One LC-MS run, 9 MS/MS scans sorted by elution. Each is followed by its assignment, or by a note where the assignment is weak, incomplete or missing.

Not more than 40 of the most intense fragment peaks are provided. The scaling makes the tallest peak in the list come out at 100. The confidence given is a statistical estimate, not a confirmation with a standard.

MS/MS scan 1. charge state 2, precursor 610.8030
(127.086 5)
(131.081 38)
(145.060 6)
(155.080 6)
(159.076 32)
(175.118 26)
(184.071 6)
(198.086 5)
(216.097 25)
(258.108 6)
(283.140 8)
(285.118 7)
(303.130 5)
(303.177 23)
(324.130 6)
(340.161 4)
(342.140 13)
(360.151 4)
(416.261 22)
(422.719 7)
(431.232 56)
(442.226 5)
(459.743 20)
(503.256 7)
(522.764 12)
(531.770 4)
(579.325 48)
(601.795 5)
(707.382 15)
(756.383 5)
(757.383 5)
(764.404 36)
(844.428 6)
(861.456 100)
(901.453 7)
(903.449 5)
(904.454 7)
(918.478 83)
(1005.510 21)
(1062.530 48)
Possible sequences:
* SAGSGPGQYLQR (99%)
Chemical formula: C51H81N17O18; Error: -2.5 ppm; Neutral mass: 1219.591 Da
Peak annotations:
(127.086 5) internal GP-CO
(131.081 38) a2
(145.060 6) internal GS
(155.080 6) internal GP
(159.076 32) b2
(175.118 26) y1
(184.071 6) unassigned
(198.086 5) b3-H2O
(216.097 25) b3
(258.108 6) unassigned
(283.140 8) internal PGQ
(285.118 7) b4-H2O
(303.130 5) b4
(303.177 23) y2
(324.130 6) unassigned
(340.161 4) internal GPGQ
(342.140 13) b5-H2O
(360.151 4) b5
(416.261 22) y3
(422.719 7) y7-NH3++
(431.232 56) y7++
(442.226 5) unassigned
(459.743 20) y8++
(503.256 7) y9++
(522.764 12) y10-H2O++
(531.770 4) y10++
(579.325 48) y4
(601.795 5) precursor-H2O++
(707.382 15) y5
(756.383 5) unassigned
(757.383 5) unassigned
(764.404 36) y6
(844.428 6) y7-NH3
(861.456 100) y7
(901.453 7) y8-NH3
(903.449 5) unassigned
(904.454 7) unassigned
(918.478 83) y8
(1005.510 21) y9
(1062.530 48) y10

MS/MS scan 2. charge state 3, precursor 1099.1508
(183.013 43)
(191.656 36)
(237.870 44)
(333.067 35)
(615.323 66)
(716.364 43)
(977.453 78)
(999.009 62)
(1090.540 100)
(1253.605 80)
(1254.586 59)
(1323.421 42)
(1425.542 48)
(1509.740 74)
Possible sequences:
* MTTAC(cam)SPHNPQC(cam)TADLGAQYITC(cam)TPHYAK selected as M+1 (60%)
* none of these (40%)
Neutral mass: 3294.431 Da (M+1 peak)
Peak annotations:
(183.013 43) unassigned
(191.656 36) unassigned
(237.870 44) unassigned
(333.067 35) unassigned
(615.323 66) y5
(716.364 43) y6
(977.453 78) y8
(999.009 62) unassigned
(1090.540 100) y9
(1253.605 80) y10
(1254.586 59) unassigned
(1323.421 42) unassigned
(1425.542 48) unassigned
(1509.740 74) y13

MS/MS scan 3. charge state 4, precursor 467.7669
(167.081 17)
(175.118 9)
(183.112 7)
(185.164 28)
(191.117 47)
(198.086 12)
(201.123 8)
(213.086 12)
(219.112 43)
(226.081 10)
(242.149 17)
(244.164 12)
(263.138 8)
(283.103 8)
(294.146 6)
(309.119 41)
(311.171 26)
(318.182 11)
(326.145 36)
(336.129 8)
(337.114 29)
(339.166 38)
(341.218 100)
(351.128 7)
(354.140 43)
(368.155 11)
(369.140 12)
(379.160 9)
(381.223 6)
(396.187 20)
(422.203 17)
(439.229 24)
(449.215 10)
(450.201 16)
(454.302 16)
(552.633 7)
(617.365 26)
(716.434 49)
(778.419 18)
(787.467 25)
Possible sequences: unidentified
Neutral mass: 1867.038 Da

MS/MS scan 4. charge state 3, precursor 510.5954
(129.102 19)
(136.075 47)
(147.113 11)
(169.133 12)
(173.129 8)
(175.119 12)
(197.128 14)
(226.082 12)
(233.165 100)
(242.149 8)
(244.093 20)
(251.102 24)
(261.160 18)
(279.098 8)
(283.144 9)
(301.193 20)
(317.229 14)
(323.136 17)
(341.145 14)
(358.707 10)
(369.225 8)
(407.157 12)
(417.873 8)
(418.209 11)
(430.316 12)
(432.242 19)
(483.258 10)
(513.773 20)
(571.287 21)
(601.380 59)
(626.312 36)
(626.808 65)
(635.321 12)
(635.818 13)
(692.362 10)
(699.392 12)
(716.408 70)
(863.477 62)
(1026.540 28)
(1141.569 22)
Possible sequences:
* FLQDYFDGNLK(me)R (85%)
* none of these (15%)
Chemical formula: C71H104N18O20; Error: -2.0 ppm; Neutral mass: 1528.764 Da
Peak annotations:
(129.102 19) unassigned
(136.075 47) imm Y
(147.113 11) unassigned
(169.133 12) unassigned
(173.129 8) unassigned
(175.119 12) y1
(197.128 14) unassigned
(226.082 12) unassigned
(233.165 100) a2
(242.149 8) internal LQ
(244.093 20) internal QD
(251.102 24) internal DY-CO
(261.160 18) b2
(279.098 8) internal DY
(283.144 9) unassigned
(301.193 20) y5++
(317.229 14) y2
(323.136 17) unassigned
(341.145 14) unassigned
(358.707 10) y6++
(369.225 8) unassigned
(407.157 12) internal QDY
(417.873 8) unassigned
(418.209 11) unassigned
(430.316 12) y3
(432.242 19) y7++
(483.258 10) unassigned
(513.773 20) y8++
(571.287 21) y9++
(601.380 59) y5
(626.312 36) y10-H2O++
(626.808 65) y10-NH3++
(635.321 12) y10++
(635.818 13) y10++ isotope
(692.362 10) unassigned
(699.392 12) unassigned
(716.408 70) y6
(863.477 62) y7
(1026.540 28) y8
(1141.569 22) y9

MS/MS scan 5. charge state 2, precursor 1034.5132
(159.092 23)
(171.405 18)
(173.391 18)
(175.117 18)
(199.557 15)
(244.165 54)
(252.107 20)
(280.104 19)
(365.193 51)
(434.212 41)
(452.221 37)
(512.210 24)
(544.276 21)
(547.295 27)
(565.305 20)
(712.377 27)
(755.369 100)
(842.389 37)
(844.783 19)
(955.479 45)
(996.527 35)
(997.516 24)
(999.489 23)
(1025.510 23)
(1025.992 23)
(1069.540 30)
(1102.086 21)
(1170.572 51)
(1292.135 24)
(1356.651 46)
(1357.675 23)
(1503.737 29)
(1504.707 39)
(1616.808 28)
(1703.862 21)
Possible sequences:
* INHSIFWTNLSPNGGGEPK (99%)
Chemical formula: C93H138N26O28; Error: -2.7 ppm; Neutral mass: 2067.012 Da
Peak annotations:
(159.092 23) imm W
(171.405 18) unassigned
(173.391 18) unassigned
(175.117 18) unassigned
(199.557 15) unassigned
(244.165 54) y2
(252.107 20) internal NH
(280.104 19) unassigned
(365.193 51) b3
(434.212 41) b4-H2O
(452.221 37) b4
(512.210 24) internal PNGGGE
(544.276 21) y6
(547.295 27) b5-H2O
(565.305 20) b5
(712.377 27) b6
(755.369 100) y8
(842.389 37) y9
(844.783 19) unassigned
(955.479 45) y10
(996.527 35) unassigned
(997.516 24) unassigned
(999.489 23) b8
(1025.510 23) precursor-H2O++
(1025.992 23) precursor-NH3++
(1069.540 30) y11
(1102.086 21) unassigned
(1170.572 51) y12
(1292.135 24) unassigned
(1356.651 46) y13
(1357.675 23) unassigned
(1503.737 29) y14
(1504.707 39) unassigned
(1616.808 28) y15
(1703.862 21) y16

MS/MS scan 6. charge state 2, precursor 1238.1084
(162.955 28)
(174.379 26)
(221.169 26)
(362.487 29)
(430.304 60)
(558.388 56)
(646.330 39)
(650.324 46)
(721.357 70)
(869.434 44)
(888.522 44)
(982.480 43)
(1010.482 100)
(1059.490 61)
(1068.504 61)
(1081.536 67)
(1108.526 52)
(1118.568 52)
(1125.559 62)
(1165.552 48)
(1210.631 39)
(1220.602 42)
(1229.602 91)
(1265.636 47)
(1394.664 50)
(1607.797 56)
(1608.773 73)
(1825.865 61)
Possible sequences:
* ILNN(deam)GHAFNVEFDDSQDKAVLK (90%)
* ILN(deam)NGHAFNVEFDDSQDKAVLK (5%)
Chemical formula: C109H167N29O37; Error: -2.2 ppm; Neutral mass: 2474.202 Da
Peak annotations, taking the likeliest candidate:
(162.955 28) unassigned
(174.379 26) unassigned
(221.169 26) unassigned
(362.487 29) unassigned
(430.304 60) y4
(558.388 56) y5
(646.330 39) unassigned
(650.324 46) b6
(721.357 70) b7
(869.434 44) y15-NH3++
(888.522 44) y8
(982.480 43) b9
(1010.482 100) y18++
(1059.490 61) y19-NH3++
(1068.504 61) unassigned
(1081.536 67) b10
(1108.526 52) b20++
(1118.568 52) y10
(1125.559 62) unassigned
(1165.552 48) unassigned
(1210.631 39) unassigned
(1220.602 42) unassigned
(1229.602 91) precursor-NH3++
(1265.636 47) y11
(1394.664 50) y12
(1607.797 56) y14
(1608.773 73) unassigned
(1825.865 61) y16

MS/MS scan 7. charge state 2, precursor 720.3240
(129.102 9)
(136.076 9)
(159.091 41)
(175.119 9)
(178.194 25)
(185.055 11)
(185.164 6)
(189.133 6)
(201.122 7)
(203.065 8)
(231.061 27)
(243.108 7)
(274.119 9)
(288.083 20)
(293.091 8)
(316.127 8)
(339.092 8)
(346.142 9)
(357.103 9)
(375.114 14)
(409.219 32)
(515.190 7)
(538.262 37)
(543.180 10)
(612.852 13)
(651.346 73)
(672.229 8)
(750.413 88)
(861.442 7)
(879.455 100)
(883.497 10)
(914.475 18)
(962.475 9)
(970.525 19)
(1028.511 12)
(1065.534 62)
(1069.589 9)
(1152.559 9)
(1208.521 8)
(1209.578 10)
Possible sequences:
* DDGSWEVIEGYR(me) (80%)
* none of these (20%)
Neutral mass: 1438.633 Da
Peak annotations:
(129.102 9) unassigned
(136.076 9) imm Y
(159.091 41) imm W
(175.119 9) unassigned
(178.194 25) unassigned
(185.055 11) unassigned
(185.164 6) unassigned
(189.133 6) y1
(201.122 7) unassigned
(203.065 8) a2
(231.061 27) b2
(243.108 7) unassigned
(274.119 9) internal SW
(288.083 20) b3
(293.091 8) unassigned
(316.127 8) internal WE
(339.092 8) unassigned
(346.142 9) unassigned
(357.103 9) b4-H2O
(375.114 14) b4
(409.219 32) y3
(515.190 7) unassigned
(538.262 37) y4
(543.180 10) b5-H2O
(612.852 13) unassigned
(651.346 73) y5
(672.229 8) b6-H2O
(750.413 88) y6
(861.442 7) y7-H2O
(879.455 100) y7
(883.497 10) unassigned
(914.475 18) unassigned
(962.475 9) unassigned
(970.525 19) unassigned
(1028.511 12) unassigned
(1065.534 62) y8
(1069.589 9) unassigned
(1152.559 9) y9
(1208.521 8) unassigned
(1209.578 10) y10

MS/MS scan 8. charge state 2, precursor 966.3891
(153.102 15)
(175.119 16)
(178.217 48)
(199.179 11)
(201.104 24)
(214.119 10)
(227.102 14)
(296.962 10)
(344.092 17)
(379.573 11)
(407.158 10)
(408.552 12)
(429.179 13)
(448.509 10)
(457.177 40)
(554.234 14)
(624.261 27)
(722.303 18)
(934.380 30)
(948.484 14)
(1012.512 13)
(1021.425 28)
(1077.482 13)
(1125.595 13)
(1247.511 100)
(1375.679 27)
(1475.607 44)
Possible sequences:
* C(pyrocam)EALPMPESPDAANC(cam)MR (70%)
* none of these (30%)
Neutral mass: 1930.764 Da
Peak annotations:
(153.102 15) unassigned
(175.119 16) y1
(178.217 48) unassigned
(199.179 11) unassigned
(201.104 24) unassigned
(214.119 10) unassigned
(227.102 14) internal PE
(296.962 10) unassigned
(344.092 17) b3
(379.573 11) unassigned
(407.158 10) unassigned
(408.552 12) unassigned
(429.179 13) a4
(448.509 10) unassigned
(457.177 40) b4
(554.234 14) b5
(624.261 27) y11++
(722.303 18) y6
(934.380 30) y8
(948.484 14) unassigned
(1012.512 13) unassigned
(1021.425 28) y9
(1077.482 13) unassigned
(1125.595 13) unassigned
(1247.511 100) y11
(1375.679 27) unassigned
(1475.607 44) y13

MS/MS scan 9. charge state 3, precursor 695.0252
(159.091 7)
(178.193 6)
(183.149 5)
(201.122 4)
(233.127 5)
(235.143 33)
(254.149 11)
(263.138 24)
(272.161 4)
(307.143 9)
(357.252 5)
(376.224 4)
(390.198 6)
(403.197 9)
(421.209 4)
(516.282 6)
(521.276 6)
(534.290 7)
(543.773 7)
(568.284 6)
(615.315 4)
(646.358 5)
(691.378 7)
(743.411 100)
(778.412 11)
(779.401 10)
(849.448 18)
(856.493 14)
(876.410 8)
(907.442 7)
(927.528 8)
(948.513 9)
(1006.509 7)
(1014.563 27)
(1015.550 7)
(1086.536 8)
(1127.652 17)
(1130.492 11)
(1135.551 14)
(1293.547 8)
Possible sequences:
* WQVHLDQVEVASGLTLC(cam)K (99%)
Chemical formula: C92H147N25O28S; Error: -1.5 ppm; Neutral mass: 2082.054 Da
Peak annotations:
(159.091 7) imm W
(178.193 6) unassigned
(183.149 5) unassigned
(201.122 4) unassigned
(233.127 5) unassigned
(235.143 33) unassigned
(254.149 11) internal GLT-H2O
(263.138 24) unassigned
(272.161 4) internal GLT
(307.143 9) y2
(357.252 5) unassigned
(376.224 4) unassigned
(390.198 6) b6++
(403.197 9) y3-NH3
(421.209 4) unassigned
(516.282 6) unassigned
(521.276 6) y4
(534.290 7) unassigned
(543.773 7) unassigned
(568.284 6) b9++
(615.315 4) unassigned
(646.358 5) unassigned
(691.378 7) y6
(743.411 100) unassigned
(778.412 11) y7
(779.401 10) unassigned
(849.448 18) y8
(856.493 14) unassigned
(876.410 8) unassigned
(907.442 7) b7
(927.528 8) unassigned
(948.513 9) y9
(1006.509 7) b8
(1014.563 27) unassigned
(1015.550 7) unassigned
(1086.536 8) unassigned
(1127.652 17) unassigned
(1130.492 11) unassigned
(1135.551 14) b9
(1293.547 8) unassigned

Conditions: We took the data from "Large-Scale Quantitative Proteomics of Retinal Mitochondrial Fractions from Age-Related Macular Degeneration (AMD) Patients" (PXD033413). Sample: Homo sapiens. The sample: material: retinal pigment epithelium, organelle-enriched fraction; clinical group: early AMD (Minnesota Grading System stage 2). The proteins had been digested by trypsin. Data were collected on Orbitrap Fusion Lumos.